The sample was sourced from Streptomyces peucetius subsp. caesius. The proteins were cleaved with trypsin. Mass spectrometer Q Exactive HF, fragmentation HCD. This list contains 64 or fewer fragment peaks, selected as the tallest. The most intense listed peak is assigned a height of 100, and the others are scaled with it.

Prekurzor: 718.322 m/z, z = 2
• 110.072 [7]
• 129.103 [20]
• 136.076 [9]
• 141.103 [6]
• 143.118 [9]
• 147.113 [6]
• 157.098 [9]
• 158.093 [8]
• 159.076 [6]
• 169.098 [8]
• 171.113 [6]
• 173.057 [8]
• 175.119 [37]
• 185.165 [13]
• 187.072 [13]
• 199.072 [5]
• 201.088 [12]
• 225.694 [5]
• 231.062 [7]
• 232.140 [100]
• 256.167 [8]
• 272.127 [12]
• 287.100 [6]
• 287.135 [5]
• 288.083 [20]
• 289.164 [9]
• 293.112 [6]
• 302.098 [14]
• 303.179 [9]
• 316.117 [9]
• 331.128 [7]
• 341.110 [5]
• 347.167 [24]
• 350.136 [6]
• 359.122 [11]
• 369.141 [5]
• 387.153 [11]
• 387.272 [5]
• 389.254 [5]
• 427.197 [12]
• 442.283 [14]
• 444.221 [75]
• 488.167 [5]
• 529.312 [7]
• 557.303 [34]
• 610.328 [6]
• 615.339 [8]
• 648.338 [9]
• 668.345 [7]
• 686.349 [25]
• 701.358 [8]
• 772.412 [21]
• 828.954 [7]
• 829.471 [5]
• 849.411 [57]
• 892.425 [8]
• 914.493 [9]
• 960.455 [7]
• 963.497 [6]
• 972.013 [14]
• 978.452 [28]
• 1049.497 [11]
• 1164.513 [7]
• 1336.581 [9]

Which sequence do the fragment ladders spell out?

At charge 2+, a precursor m/z of 718.322 gives a neutral mass of 1434.629 Da.

y ladder, starting at 19.018 for water plus a proton, read from the C-terminus:
y1 175.119: +156.101 = R
y2 232.140: +57.021 = G
y3 347.167: +115.027 = possibly D
y4 444.221: +97.054 = P
y5 557.303: +113.082 = L/I
y6 686.349: +129.046 = E
y7 849.411: +163.062 = Y
y8 978.452: +129.041 = E
y9 1049.497: +71.045 = A
y10 1164.513: +115.016 = D
y12 1336.581: +172.068 = a gap that may be A + T, or D + G (this step gives no order)
Subtract the last y ion from the whole peptide (MH+): 99.06 = V

Series: b; read from: N-terminus; start: a proton (1.007):
b(n) 157.098: +156.091 = a gap that may be R, or G + V (this step gives no order)
b(n) 272.127: +115.029 = D
b(n) 387.153: +115.026 = D

Between the cleavages of b 157.098 and y 1336.581, by the precursor mass: 57.03 = G

Sequence with mass gaps: VGDDAEYELP<gap 115.027>GR. Mass does not tell L from I, so L stands for either.

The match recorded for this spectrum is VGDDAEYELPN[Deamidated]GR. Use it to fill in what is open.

The gap of 115.027 is N[Deamidated], calculated 115.027.
The whole peptide comes to 1434.626 Da, against 1434.629 measured.

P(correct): 99%
Fragment matches:
y2: 232.140
y4: 444.221
y7: 849.411
y1: 175.119
y5: 557.303
y8: 978.452
y6: 686.349
y3: 347.167
int(GDD): 288.083
a2: 129.103
int(DDA): 302.098
int(DA): 187.072
int(AE): 201.088
b3: 272.127
y4-NH3: 427.197
b4: 387.153
int(GDDA): 359.122
y9: 1049.497
b2: 157.098
int(DAE): 316.117
Y immonium: 136.076
y12: 1336.581
y1-NH3: 158.093
int(GD): 173.057
y10: 1164.513
y6-H2O: 668.345
int(DD): 231.062
y8-H2O: 960.455
int(EY): 293.112
int(DA-CO): 159.076
b4-H2O: 369.141